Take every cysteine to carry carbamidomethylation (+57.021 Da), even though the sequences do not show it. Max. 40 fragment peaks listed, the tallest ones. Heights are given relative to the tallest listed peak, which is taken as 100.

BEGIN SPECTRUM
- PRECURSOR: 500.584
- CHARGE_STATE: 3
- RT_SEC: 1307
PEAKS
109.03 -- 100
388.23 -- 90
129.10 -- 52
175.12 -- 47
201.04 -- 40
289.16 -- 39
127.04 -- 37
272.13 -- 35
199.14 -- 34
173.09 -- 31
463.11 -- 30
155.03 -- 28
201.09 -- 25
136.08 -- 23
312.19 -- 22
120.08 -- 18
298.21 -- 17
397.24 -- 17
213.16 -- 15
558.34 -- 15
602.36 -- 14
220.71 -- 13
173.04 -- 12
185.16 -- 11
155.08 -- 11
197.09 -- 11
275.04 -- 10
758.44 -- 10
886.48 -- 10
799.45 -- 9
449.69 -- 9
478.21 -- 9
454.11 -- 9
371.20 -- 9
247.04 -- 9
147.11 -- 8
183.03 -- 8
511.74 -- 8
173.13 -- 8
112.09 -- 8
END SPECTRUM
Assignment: AEVKFEGDTLVNR plus a sodium ion in place of a proton (+21.982 Da), site not determined, 0.40
Peak assignments: 388.23: y3, 175.12: y1, 289.16: y2, 272.13: y2-NH3, 173.09: a2, 201.09: b2, 120.08: imm. F, 602.36: y5, 371.20: y3-NH3, 112.09: imm. R-NH3

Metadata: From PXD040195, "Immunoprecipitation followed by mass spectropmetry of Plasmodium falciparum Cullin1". This one is from Plasmodium falciparum 3D7. Conditions of this sample: material: parasite lysate (asexual erythrocytic stages); genotype: GFP-expressing control; treatment: GFP-Trap immunoprecipitation; time: asynchronous culture; medium: RPMI 1640-albumax with human erythrocytes; extract: GFP-Trap eluate, in-gel tryptic digest. The protein sample was treated with trypsin for digestion. How were the spectra acquired? On Q Exactive HF, using HCD.